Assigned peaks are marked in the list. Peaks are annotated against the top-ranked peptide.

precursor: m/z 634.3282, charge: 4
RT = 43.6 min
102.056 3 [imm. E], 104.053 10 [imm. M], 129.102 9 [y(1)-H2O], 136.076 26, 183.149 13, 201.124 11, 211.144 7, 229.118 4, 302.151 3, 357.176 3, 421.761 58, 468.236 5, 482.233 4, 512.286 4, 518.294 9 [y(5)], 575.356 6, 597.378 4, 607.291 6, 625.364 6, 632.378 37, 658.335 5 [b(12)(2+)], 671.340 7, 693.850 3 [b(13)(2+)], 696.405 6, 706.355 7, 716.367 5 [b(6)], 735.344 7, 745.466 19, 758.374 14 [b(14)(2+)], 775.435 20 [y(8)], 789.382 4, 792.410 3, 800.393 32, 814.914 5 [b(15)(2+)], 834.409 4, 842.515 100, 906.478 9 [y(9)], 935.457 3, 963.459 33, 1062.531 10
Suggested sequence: KLDDMLKEAGVDAELMGSLGNSIK (confidence 90%)
Calculated monoisotopic mass: 2533.2768 Da
Precursor error: +2.7 ppm
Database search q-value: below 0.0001
From protein: Gliding motility-associated protein GldL (Celly_0758, F0RCB3)
Protein positions: 102-125
Taxon: Cellulophaga lytica
Order not shown by the fragments: K1-L6, K7-D12, G17-L19, G20-K24

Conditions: The study covers Cellulophaga lytica and Pseudosulfitobacter pseudonitzschiae. The sample was digested using trypsin. Fragmentation was carried out by HCD, with Orbitrap Exploris 480 as the instrument.